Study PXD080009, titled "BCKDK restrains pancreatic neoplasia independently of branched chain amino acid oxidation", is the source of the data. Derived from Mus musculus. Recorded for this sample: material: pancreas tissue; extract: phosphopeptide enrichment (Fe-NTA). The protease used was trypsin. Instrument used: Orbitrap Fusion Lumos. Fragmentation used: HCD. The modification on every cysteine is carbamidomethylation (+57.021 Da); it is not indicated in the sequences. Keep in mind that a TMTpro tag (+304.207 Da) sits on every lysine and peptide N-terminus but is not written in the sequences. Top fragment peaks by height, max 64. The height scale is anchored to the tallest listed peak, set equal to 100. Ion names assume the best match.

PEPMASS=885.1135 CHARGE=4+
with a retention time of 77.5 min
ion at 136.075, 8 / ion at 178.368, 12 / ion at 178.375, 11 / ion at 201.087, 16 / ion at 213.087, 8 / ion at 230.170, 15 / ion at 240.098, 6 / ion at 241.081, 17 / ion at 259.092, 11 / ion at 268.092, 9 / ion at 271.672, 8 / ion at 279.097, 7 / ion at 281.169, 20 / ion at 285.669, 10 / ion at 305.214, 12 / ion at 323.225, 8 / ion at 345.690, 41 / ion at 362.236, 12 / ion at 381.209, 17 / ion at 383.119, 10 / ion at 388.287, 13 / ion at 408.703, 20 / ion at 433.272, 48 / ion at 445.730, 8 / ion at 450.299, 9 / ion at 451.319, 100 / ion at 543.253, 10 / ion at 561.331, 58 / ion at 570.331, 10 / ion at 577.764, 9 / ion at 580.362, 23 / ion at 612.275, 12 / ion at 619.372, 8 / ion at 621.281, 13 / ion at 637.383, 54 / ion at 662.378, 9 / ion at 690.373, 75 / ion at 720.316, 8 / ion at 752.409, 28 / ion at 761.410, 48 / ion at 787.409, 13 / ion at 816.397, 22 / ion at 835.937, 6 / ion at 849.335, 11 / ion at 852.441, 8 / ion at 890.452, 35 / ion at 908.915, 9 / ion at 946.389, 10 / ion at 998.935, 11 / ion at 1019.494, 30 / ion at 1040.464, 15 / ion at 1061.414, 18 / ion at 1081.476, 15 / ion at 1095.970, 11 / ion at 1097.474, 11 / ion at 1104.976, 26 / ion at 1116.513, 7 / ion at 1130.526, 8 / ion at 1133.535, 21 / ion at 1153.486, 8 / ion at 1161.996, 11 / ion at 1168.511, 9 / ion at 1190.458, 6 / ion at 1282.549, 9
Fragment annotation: 451.319 = y1+ +K, 580.362 = y2+ +E, 637.383 = y3+ +G, 752.409 = y4+ +D, 362.236 = b1+ +G, 433.272 = b2+ +A, 561.331 = b3+ +Q, 690.373 = b4+ +E, 761.410 = b5+ +A, 890.452 = b6+ +E, 1019.494 = b7+ +E, 1133.535 = b8+ +N, 908.915 = b14++, 1097.474 = b17++ +FDD, 1161.996 = b18++ +E, 619.372 = y3-H2O+, 1116.513 = b8-NH3+, 1153.486 = b18-NH3++, 662.378 = a4+, 201.087 = int EA, 213.087 = int PD, 241.081 = int EE-H2O, 259.092 = int EE, 305.214 = intact tag
Rank 1: GAQEAEENPDADREFDDES(ph)S(ph)EDGEK - 99%
Chemical formula: C125[13C]14H213N33[15N]4O66P2; Explained intensity: 57%; Cleavages seen: 15 of 24; Source protein: Nuclear speckle splicing regulatory protein 1 (Nsrp1, Q5NCR9); Taxon: Mus musculus